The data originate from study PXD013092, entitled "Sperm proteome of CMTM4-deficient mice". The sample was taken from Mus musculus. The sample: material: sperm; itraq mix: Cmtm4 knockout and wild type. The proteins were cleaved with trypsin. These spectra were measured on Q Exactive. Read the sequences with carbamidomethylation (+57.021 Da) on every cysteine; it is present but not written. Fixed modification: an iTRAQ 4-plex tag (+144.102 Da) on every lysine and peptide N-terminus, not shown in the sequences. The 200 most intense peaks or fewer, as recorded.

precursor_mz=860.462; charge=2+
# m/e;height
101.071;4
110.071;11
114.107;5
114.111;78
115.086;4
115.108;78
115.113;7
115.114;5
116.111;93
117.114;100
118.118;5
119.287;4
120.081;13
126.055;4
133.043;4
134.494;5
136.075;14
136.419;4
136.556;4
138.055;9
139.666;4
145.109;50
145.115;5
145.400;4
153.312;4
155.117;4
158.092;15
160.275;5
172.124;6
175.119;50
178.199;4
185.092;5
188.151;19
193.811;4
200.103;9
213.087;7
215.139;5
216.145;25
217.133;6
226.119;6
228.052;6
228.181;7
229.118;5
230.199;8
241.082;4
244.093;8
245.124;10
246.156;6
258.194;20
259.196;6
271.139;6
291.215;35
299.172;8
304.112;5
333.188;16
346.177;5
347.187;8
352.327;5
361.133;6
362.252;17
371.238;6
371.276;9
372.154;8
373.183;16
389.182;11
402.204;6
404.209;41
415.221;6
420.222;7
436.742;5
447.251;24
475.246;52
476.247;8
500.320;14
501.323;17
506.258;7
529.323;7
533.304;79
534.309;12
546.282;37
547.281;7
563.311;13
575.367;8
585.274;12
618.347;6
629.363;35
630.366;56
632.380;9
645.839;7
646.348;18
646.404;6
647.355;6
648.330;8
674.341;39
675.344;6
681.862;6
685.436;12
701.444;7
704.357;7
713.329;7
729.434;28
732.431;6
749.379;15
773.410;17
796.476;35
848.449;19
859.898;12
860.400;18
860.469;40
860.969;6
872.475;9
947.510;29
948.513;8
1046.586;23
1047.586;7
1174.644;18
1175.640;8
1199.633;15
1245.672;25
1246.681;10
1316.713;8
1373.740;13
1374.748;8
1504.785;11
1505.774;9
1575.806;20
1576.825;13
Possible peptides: {"AMGAAQVVVTDLSASR": "99%"}
Modifications: only the fixed ones
Elemental formula: C69[13C]3H126N21[15N]O24S
Calculated mass: 1718.9107 Da
Explained intensity: 62%
Bonds covered: 14 of 15
Order taken from the database: A14-S15
Matched peaks:
101.071 → imm(Q)
114.107 → reporter ion
114.111 → reporter ion
115.108 → reporter ion
115.113 → reporter ion
115.114 → reporter ion
116.111 → reporter ion
117.114 → reporter ion
118.118 → reporter ion isotope
145.109 → cleaved tag
158.092 → y1-NH3
175.119 → y1
188.151 → a1
200.103 → int(AQ)
216.145 → b1
229.118 → int(DL)
245.124 → y2-NH3
271.139 → int(AAQ)
299.172 → int(AQV)
333.188 → y3
347.187 → b2
404.209 → b3
415.221 → int(VVTD)
420.222 → y4
447.251 → a4
475.246 → b4
476.247 → b4 isotope
533.304 → y5
534.309 → y5 isotope
546.282 → b5
547.281 → b5 isotope
646.348 → a6
647.355 → a6 isotope
648.330 → y6
674.341 → b6
675.344 → b6 isotope
749.379 → y7
773.410 → b7
848.449 → y8
860.469 → precursor++
860.969 → precursor++ isotope
872.475 → b8
947.510 → y9
948.513 → y9 isotope
1046.586 → y10
1047.586 → y10 isotope
1174.644 → y11
1175.640 → y11 isotope
1245.672 → y12
1246.681 → y12 isotope
1316.713 → y13
1373.740 → y14
1374.748 → y14 isotope
1504.785 → y15